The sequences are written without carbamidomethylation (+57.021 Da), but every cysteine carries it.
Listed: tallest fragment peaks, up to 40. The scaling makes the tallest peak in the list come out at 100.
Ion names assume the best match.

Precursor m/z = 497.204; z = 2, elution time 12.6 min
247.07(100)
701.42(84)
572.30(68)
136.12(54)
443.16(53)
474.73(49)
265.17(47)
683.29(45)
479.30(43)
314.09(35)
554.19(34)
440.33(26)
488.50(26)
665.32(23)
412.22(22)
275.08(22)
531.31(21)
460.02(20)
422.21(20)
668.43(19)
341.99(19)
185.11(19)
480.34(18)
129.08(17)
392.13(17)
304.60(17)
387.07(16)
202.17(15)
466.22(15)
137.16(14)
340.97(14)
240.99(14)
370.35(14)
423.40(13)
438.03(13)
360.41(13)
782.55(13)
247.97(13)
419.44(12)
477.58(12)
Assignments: 136.12 = imm Y, 185.11 = y1, 265.17 = a2, 275.08 = b2-H2O, 314.09 = y2, 422.21 = b3, 443.16 = y3, 488.50 = prec-H2O^2, 572.30 = y4, 701.42 = y5
Shortlist:
- EYEEEER[+10.0083] [very strong]
Backbone bonds with an ion: 5 of 6
Protein: Hsp90 co-chaperone Cdc37 (CDC37, Q16543)
Position in protein: 277-283
Taxon: Homo sapiens

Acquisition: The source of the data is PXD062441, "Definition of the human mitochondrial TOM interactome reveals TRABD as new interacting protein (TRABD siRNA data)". Derived from Homo sapiens. Recorded for this sample: strain: HEK293 Flp-In T-REx; material: whole cell lysate; medium: SILAC DMEM high glucose with 10% dialyzed FBS; time: 72 h after siRNA transfection; silac mix: TRABD siRNA versus non-targeting siRNA. Cleavage enzyme: trypsin. Acquisition: HCD on Orbitrap Ascend. Low-resolution MS/MS; allow 0.5 m/z on fragment masses.